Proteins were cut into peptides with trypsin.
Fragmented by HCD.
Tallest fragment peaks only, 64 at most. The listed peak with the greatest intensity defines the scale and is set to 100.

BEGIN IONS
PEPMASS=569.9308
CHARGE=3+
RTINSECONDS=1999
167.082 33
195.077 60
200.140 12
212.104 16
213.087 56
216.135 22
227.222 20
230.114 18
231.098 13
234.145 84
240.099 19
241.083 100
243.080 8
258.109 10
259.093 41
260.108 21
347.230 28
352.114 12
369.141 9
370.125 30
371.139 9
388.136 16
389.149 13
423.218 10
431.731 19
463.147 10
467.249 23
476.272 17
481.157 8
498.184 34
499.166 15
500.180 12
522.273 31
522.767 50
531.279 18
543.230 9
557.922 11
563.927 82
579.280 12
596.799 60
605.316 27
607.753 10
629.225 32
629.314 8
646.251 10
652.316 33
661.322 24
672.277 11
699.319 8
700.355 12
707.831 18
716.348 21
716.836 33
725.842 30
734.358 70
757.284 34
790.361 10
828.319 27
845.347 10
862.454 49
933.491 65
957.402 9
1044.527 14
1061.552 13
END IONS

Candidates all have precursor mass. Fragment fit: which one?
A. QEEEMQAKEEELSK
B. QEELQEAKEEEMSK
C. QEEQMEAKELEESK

QEEEMQAKEEELSK, labeled A.

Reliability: 99%
Matched peaks: y_2 234.145, y_3 347.230, y_4 476.272, y_5 605.316, y_6 734.358, y_7 862.454, y_7²⁺ 431.731, y_8 933.491, y_8²⁺ 467.249, y_9 1061.552, y_9²⁺ 531.279, y_10²⁺ 596.799, y_11²⁺ 661.322, y_12²⁺ 725.842, y_13²⁺ 790.361, b_2 258.109, y_2-H2O 216.135, y_6-H2O 716.348, y_7-NH3²⁺ 423.218, y_9-NH3 1044.527, y_9-H2O²⁺ 522.273, y_9-NH3²⁺ 522.767, y_11-H2O²⁺ 652.316, y_12-H2O²⁺ 716.836, b_2-H2O 240.099, b_2-NH3 241.083, b_3-H2O 369.141, b_3-NH3 370.125, b_4-H2O 498.184, b_4-NH3 499.166, b_5-H2O 629.225, b_6-H2O 757.284, b_7-H2O 828.319, b_8-NH3 957.402, b_9-H2O²⁺ 543.230, b_10-H2O²⁺ 607.753, b_11-H2O²⁺ 672.277, a_2 230.114, p-H2O³⁺ 563.927, internal AK 200.140, internal EE-CO 231.098, internal EE 259.093, internal MQ 260.108, internal EMQ-H2O 371.139, internal EEE 388.136, internal EMQ 389.149